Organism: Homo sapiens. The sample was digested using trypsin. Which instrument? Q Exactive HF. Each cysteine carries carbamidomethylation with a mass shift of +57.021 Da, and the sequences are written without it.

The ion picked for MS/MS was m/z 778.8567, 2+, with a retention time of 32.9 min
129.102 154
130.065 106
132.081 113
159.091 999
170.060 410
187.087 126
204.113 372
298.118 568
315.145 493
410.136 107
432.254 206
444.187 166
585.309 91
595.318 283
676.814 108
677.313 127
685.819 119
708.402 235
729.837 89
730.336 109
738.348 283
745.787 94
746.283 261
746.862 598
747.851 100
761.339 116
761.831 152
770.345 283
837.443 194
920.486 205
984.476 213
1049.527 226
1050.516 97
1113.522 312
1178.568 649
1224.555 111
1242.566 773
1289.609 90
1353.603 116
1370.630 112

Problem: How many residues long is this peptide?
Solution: Its length is 11 residues.

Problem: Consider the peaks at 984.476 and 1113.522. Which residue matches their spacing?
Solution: Subtraction gives 129.046, which matches the residue mass of glutamate (E) (129.043).

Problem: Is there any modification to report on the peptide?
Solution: Yes. Modification list: oxidation on M5 and deamidation on Q10.

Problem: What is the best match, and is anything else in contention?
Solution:
* WQEEM[Oxidation]ELYRQ[Deamidated]K | 90%
* WQEEM[Oxidation]ELYR[Deamidated]QK | 5%
The site of the modification is ambiguous.

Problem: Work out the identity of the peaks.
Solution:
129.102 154 y1-H2O
130.065 106 ?
132.081 113 ?
159.091 999 Imm-W
170.060 410 ?
187.087 126 ?
204.113 372 ?
298.118 568 b2-NH3
315.145 493 b2
410.136 107 ?
432.254 206 y3
444.187 166 b3
585.309 91 ?
595.318 283 y4
676.814 108 y10-H2O 2+
677.313 127 y10-H2O 2+ M+1
685.819 119 y10 2+
708.402 235 y5
729.837 89 ?
730.336 109 ?
738.348 283 ?
745.787 94 ?
746.283 261 ?
746.862 598 ?
747.851 100 ?
761.339 116 ?
761.831 152 ?
770.345 283 p-NH3 2+
837.443 194 y6
920.486 205 y7-CH4SO
984.476 213 y7
1049.527 226 y8-CH4SO
1050.516 97 ?
1113.522 312 y8
1178.568 649 y9-CH4SO
1224.555 111 y9-H2O
1242.566 773 y9
1289.609 90 ?
1353.603 116 y10-NH3
1370.630 112 y10

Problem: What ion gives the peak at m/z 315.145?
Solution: That peak, m/z 315.145, is b2: the first 2 residues (WQ), charge 1+.

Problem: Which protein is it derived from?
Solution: Apolipoprotein A-I (APOA1, P02647), residues 132 to 142.